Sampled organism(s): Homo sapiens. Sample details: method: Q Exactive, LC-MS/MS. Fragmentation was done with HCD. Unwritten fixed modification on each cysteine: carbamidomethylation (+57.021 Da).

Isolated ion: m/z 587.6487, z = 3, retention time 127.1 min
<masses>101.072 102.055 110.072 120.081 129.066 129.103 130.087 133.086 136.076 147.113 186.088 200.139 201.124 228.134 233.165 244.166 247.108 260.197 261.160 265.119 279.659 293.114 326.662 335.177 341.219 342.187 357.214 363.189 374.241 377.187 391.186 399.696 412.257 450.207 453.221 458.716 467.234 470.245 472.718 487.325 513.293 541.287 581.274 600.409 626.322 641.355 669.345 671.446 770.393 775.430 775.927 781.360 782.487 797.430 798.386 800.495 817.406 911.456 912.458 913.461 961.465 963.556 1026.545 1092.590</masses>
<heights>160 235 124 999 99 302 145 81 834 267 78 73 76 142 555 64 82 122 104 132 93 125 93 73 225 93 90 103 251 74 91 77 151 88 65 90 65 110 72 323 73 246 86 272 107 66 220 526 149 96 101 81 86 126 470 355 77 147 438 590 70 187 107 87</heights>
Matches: {"GQRQAQEYEALLNIK": "99%"}
Modifications: none
Chemical formula: C76H125N23O25
Theoretical neutral mass: 1759.9217 Da
Error: +1.5 ppm
Share of listed intensity explained: 62%
From protein: Keratin, type I cytoskeletal 18 (KRT18, P05783)
Organism: Homo sapiens
Neutral mass: 1759.924 Da
Ions assigned: 147.113 [y1 +K]; 260.197 [y2 +I]; 374.241 [y3 +N]; 487.325 [y4 +L]; 244.166 [y4++]; 600.409 [y5 +L]; 671.446 [y6 +A]; 800.495 [y7 +E]; 963.556 [y8 +Y]; 1092.590 [y9 +E]; 186.088 [b2 +GQ]; 342.187 [b3 +R]; 470.245 [b4 +Q]; 541.287 [b5 +A]; 669.345 [b6 +Q]; 335.177 [b6++]; 798.386 [b7 +E]; 399.696 [b7++]; 961.465 [b8 +Y]; 581.274 [b10++ +EA]; 129.103 [y1-H2O]; 130.087 [y1-NH3]; 357.214 [y3-NH3]; 782.487 [y7-H2O]; 453.221 [b4-NH3]; 326.662 [b6-NH3++]; 781.360 [b7-NH3]; 391.186 [b7-NH3++]; 472.718 [b8-NH3++]; 513.293 [a5]; 770.393 [a7]; 200.139 [internal LN-CO]; 228.134 [internal LN]; 265.119 [internal EY-CO]; 293.114 [internal EY]; 341.219 [internal LLN]; 412.257 [internal ALLN]; 101.072 [immonium Q]; 102.055 [immonium E]; 136.076 [immonium Y]